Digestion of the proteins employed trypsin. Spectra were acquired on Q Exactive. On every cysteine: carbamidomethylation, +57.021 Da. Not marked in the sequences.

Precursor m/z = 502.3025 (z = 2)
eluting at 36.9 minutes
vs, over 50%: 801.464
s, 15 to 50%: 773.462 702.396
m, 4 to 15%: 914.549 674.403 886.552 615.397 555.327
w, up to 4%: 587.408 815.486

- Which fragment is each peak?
  555.327: b5 | 702.396: b6 | 801.464: b7 | 914.549: b8 | 674.403: a6 | 773.462: a7 | 886.552: a8

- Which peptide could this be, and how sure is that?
  GELRVFVIA
Estimated confidence: 0.99